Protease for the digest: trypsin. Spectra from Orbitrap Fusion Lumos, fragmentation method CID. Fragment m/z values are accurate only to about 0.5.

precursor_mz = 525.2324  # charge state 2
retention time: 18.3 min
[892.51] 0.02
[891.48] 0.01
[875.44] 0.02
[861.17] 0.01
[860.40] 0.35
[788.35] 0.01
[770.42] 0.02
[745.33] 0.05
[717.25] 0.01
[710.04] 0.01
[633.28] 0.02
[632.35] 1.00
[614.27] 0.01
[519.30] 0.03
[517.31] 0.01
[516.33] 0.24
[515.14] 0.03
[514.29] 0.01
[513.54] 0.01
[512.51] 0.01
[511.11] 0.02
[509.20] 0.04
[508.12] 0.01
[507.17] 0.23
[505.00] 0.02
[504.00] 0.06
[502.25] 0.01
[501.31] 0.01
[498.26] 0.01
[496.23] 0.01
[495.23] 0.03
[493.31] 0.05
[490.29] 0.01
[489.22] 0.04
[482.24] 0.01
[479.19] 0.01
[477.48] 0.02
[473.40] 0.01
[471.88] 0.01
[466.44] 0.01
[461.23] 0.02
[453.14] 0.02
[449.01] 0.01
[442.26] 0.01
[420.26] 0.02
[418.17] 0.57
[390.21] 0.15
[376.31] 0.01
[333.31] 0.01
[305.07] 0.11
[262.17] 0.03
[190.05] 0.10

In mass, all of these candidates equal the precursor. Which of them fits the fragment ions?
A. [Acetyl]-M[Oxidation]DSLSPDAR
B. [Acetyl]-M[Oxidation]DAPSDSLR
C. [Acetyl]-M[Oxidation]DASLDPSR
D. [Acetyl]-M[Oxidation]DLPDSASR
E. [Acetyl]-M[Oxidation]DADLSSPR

Answer: D ([Acetyl]-M[Oxidation]DLPDSASR). Count the b and y ions that match: 6 for A, 8 for B, 8 for C, 13 for D and 6 for E.

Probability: 0.99
Peak assignments: y2+ (262.17), y6+ (632.35), y7+ (745.33), y8+ (860.40), b1+ (190.05), b2+ (305.07), b3+ (418.17), b4+ (515.14), b7-H2O+ (770.42), a3+ (390.21), parent-H2O++ (516.33), y6+ isotope (633.28)